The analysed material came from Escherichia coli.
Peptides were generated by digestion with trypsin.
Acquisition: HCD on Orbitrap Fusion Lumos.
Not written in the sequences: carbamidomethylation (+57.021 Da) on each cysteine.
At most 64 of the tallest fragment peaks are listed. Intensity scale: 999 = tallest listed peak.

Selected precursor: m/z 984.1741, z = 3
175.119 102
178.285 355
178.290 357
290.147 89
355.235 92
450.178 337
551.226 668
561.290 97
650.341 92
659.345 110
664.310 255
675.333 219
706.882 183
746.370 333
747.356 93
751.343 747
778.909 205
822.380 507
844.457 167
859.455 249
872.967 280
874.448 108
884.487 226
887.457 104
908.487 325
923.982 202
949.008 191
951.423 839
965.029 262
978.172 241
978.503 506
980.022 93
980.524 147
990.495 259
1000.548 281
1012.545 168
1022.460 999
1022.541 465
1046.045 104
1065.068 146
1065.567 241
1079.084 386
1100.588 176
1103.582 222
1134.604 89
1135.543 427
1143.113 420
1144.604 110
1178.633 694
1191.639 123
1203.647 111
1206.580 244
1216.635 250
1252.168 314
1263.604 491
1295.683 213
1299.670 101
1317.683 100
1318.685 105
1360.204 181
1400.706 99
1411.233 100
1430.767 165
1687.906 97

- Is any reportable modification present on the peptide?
  Modifications to report: none.

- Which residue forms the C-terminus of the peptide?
  R, arginine.

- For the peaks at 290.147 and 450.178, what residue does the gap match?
  A difference of 160.031 is observed; it matches cysteine (C) with carbamidomethylation, residue mass 160.031.

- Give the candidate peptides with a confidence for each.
  LGLASSNLQQGFTLSGLGALAEASLTCDR (0.99)

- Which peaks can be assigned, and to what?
  y1 175.119; y2 290.147; b4 355.235; y3 450.178; y4 551.226; y5 664.310; y6 751.343; y7 822.380; b9 884.487; y8 951.423; precursor-H2O(3+) 978.172; precursor-NH3(3+) 978.503; b10 1012.545; y9 1022.460; y10 1135.543; y11 1206.580; b12 1216.635; y12 1263.604; b13-H2O 1299.670; b13 1317.683; b13 13C 1318.685; b14 1430.767; b17 1687.906
Apparently also in the isolation window: LEKLDIATGETVEFAEVLMIANGEEVK, charge 3, m/z 983.51; its peaks: y5 561.290; y6 675.333; y7 746.370; y8 859.455; y9 990.495; y10 1103.582